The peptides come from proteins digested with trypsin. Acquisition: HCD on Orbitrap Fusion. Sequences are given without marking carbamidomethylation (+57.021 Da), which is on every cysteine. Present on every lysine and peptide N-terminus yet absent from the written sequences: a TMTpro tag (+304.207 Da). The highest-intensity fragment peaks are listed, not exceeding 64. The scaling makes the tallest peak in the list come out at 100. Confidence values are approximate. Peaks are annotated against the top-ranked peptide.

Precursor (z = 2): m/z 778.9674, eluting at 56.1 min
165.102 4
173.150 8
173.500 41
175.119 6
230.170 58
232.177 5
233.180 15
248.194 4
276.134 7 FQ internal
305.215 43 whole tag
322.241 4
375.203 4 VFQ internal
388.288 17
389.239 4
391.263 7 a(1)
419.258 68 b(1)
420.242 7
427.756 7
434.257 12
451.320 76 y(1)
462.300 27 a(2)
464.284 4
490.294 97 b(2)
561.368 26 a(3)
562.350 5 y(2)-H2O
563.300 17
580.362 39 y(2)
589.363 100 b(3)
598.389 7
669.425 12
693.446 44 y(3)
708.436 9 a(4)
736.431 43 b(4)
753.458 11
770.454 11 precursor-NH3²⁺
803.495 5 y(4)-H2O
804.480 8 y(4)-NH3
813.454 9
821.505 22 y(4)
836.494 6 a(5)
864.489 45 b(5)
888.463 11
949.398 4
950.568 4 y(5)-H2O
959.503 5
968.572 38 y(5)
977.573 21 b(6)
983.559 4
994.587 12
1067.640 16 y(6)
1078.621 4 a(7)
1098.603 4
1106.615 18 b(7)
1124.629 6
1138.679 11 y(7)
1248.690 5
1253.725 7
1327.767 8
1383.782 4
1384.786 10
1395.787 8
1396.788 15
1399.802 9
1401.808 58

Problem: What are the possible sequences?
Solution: NAVFQLEK (confidence 99%)

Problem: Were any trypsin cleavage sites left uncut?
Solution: It has none.

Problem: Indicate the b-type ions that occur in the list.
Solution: b1, b2, b3, b4, b5, b6 and b7.

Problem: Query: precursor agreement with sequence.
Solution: With a calculated m/z of 778.9682, the error comes to -1.1 ppm.

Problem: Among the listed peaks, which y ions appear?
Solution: y1, y2, y3, y4, y5, y6 and y7.